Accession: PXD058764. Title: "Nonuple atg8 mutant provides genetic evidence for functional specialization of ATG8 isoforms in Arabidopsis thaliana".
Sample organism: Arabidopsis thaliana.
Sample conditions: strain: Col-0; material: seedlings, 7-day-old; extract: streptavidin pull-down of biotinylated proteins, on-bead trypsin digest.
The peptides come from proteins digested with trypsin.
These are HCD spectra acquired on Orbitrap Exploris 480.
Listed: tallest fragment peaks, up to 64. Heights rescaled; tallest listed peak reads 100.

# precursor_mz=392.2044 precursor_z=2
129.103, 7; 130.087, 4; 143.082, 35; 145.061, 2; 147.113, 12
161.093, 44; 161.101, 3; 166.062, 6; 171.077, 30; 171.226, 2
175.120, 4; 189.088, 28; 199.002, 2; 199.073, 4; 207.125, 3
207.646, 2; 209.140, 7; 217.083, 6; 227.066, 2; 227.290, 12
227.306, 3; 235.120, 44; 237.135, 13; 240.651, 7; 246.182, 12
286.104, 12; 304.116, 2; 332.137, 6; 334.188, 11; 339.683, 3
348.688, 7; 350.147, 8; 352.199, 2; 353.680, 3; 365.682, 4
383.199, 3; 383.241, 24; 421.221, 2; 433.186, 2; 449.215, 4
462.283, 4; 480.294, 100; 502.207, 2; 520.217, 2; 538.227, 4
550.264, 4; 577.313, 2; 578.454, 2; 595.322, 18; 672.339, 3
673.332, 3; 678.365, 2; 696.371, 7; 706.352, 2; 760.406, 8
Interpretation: STDPHVK
Posterior probability: 99%
Modifications: none
Calculated monoisotopic mass: 782.3923 Da
Intensity explained: 79%
Backbone bonds with an ion: 6 of 6
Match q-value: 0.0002
Stretches of unproven order: none
Peak assignments: 129.10 -> y1-H2O, 130.09 -> y1-NH3, 147.11 -> y1, 161.09 -> a2, 171.08 -> b2-H2O, 189.09 -> b2, 199.07 -> int(TD-H2O), 207.13 -> int(PH-CO), 209.14 -> int(HV-CO), 217.08 -> int(TD), 235.12 -> int(PH), 237.14 -> int(HV), 240.65 -> y4++, 246.18 -> y2, 286.10 -> b3-H2O, 304.12 -> b3, 334.19 -> int(PHV), 339.68 -> y6-H2O++, 348.69 -> y6++, 350.15 -> int(DPH), 383.20 -> p-H2O++, 383.24 -> y3, 449.22 -> int(DPHV), 462.28 -> y4-H2O, 480.29 -> y4, 520.22 -> b5-H2O, 538.23 -> b5, 577.31 -> y5-H2O, 595.32 -> y5, 678.37 -> y6-H2O, 696.37 -> y6